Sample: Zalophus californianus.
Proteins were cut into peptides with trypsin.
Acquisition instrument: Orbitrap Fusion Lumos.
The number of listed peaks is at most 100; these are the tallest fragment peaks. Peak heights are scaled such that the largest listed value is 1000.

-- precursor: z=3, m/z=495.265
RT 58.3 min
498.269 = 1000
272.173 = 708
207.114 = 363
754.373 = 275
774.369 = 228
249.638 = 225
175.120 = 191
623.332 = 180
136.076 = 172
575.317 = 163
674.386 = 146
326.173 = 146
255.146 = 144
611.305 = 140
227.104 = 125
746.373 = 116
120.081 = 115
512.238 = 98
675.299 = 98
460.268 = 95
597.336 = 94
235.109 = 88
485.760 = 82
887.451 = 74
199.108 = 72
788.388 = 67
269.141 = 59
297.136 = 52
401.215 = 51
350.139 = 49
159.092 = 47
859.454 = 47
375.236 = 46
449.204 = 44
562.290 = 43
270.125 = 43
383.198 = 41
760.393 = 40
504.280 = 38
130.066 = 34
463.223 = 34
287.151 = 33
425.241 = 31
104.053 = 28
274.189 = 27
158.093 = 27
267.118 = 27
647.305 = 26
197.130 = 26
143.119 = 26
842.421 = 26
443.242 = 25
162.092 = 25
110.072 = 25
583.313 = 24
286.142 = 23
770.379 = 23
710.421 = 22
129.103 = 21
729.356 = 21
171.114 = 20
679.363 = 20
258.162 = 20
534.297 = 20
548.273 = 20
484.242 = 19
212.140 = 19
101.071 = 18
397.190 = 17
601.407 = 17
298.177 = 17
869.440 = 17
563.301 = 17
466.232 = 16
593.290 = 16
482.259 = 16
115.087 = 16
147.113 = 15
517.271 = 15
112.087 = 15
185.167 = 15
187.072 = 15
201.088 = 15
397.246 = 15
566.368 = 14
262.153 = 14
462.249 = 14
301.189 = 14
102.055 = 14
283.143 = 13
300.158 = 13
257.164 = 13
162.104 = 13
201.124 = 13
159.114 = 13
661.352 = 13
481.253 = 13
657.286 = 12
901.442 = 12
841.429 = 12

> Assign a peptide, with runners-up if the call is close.
VPEVGEYLVPEPR 99%

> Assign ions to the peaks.
102.055 E immonium, 112.087 R-NH3 immonium, 136.076 Y immonium, 158.093 y1-NH3, 175.120 y1, 187.072 GE internal, 197.130 b2, 199.108 PE-CO internal, 227.104 PE internal, 249.638 y4²⁺, 255.146 y2-NH3, 272.173 y2, 286.142 EVG internal, 298.177 a3, 326.173 b3, 397.246 a4, 401.215 y3, 425.241 b4, 449.204 VGEY internal, 463.223 GEYL internal, 482.259 b5, 498.269 y4, 512.238 PEVGE internal, 583.313 a6, 593.290 b6-H2O, 597.336 y5, 611.305 b6, 675.299 PEVGEY internal, 710.421 y6, 746.373 a7, 774.369 b7, 859.454 a8, 869.440 b8-H2O, 887.451 b8

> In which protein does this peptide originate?
Complement factor H isoform X1 (CFH, A0A6P9ETT6), residues 268 to 280.

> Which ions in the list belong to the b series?
b2, b3, b4, b5, b6, b7 and b8.

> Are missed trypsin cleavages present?
Missed cleavages: none.